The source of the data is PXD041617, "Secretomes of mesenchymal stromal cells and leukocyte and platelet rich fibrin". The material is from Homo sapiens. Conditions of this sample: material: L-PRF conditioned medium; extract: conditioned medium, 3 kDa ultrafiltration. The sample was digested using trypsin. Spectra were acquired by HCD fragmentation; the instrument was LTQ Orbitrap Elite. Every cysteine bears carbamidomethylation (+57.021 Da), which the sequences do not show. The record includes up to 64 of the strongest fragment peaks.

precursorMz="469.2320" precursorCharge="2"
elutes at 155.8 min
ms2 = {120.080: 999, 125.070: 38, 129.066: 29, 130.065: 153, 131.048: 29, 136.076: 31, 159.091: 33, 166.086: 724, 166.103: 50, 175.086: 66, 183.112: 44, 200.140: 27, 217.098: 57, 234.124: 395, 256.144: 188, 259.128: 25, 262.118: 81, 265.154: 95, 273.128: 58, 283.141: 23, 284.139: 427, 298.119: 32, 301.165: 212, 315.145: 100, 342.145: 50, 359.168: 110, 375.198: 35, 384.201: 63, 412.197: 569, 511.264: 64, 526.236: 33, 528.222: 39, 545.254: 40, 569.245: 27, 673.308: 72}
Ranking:
1. NFPWQVF 0.95
Calculated mass: 936.4494 Da
Intensity explained: 79%
Bonds covered: 5 of 6
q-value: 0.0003
Stretches of unproven order: N1-F2
Fragment assignments: 166.086: y_1 +F, 265.154: y_2 +V, 262.118: b_2 +NF, 359.168: b_3 +P, 545.254: b_4 +W, 673.308: b_5 +Q, 342.145: b_3-NH3, 528.222: b_4-NH3, 234.124: a_2, 256.144: internal PW-CO, 284.139: internal PW, 315.145: internal WQ, 412.197: internal PWQ, 511.264: internal PWQV, 120.080: immonium F, 159.091: immonium W